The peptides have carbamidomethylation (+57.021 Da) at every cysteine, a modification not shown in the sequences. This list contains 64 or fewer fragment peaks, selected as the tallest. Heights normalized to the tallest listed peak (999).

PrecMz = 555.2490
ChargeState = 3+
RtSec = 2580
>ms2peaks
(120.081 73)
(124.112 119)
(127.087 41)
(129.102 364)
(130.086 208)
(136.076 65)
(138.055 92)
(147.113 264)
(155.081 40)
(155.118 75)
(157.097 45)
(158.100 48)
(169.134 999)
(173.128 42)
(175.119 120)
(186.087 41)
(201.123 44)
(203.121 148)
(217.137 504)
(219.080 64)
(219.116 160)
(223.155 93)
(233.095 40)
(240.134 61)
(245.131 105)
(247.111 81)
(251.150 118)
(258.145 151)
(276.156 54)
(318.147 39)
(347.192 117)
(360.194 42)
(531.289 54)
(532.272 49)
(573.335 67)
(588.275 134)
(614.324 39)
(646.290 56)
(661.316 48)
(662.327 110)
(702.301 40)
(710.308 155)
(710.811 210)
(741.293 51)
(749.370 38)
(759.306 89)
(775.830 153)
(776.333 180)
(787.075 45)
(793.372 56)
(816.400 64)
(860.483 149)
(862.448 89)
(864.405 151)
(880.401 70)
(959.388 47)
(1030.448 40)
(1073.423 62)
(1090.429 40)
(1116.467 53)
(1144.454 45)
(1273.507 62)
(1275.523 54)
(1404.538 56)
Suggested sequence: LMEDGRWDEANAEK
Match confidence: 0.99
PTMs: none | Molecular formula: C69H106N20O26S | Error: -3.4 ppm | Explained intensity: 38% | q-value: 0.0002 | Measured neutral mass: 1662.725 Da | Order not shown by the fragments: E3-D4, G5-D8, A10-N11
Interpreted peaks:
m/z 129.102: y1-H2O
m/z 130.086: y1-NH3
m/z 147.113: y1
m/z 217.137: a2
m/z 245.131: b2
m/z 258.145: y2-H2O
m/z 276.156: y2
m/z 347.192: y3
m/z 532.272: y5
m/z 588.275: y10^2
m/z 661.316: y6
m/z 710.308: y12^2
m/z 710.811: y12^2 13C
m/z 775.830: y13^2
m/z 776.333: y13^2 13C

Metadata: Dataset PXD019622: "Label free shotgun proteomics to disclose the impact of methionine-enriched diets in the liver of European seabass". The sample was sourced from Dicentrarchus labrax. Conditions of this sample: material: liver; time: 85 days of feeding. The proteins were cleaved with trypsin. Recorded on Q Exactive.